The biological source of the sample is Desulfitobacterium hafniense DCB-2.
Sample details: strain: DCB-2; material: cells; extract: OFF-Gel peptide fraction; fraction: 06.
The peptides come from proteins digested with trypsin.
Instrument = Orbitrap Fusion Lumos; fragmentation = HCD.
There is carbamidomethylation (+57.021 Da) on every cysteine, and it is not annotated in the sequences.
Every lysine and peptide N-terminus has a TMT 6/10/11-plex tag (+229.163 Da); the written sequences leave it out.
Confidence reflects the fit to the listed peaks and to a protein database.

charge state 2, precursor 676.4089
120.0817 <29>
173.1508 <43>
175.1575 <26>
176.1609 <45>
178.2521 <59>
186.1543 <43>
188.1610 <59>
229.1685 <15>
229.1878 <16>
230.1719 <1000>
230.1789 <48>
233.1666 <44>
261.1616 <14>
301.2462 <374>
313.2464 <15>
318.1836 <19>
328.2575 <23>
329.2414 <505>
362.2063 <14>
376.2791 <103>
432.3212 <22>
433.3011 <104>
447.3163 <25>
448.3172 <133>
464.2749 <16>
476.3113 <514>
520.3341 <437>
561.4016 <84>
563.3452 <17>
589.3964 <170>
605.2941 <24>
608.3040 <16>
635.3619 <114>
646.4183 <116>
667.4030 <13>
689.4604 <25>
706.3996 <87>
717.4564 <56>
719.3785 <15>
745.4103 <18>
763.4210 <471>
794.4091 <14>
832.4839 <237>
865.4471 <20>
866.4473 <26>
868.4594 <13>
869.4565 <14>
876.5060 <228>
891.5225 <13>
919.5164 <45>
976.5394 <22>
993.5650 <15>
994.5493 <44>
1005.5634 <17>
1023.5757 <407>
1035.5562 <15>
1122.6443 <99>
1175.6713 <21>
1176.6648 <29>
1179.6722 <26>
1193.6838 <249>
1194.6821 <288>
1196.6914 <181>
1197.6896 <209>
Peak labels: y1 376.2791; y2 433.3011; y3 520.3341; y4 635.3619; y4^2+ 318.1836; y5 706.3996; y6 763.4210; y7 876.5060; y8 1023.5757; b1 329.2414; b2 476.3113; b3 589.3964; b4 646.4183; b5 717.4564; b6 832.4839; b7 919.5164; b8 976.5394; y6-H2O 745.4103; y8-H2O 1005.5634; a1 301.2462; a2 448.3172; a3 561.4016; a5 689.4604; a7 891.5225; precursor-H2O^2+ 667.4030; int. FI-CO 233.1666; int. FI 261.1616; imm F 120.0817; tag ion 230.1719
Possible sequences:
* VFIGADSGK, 0.99
Mods: only the fixed ones; Bonds covered: 8 of 8; Organism: Desulfitobacterium hafniense; Neutral mass: 1350.803 Da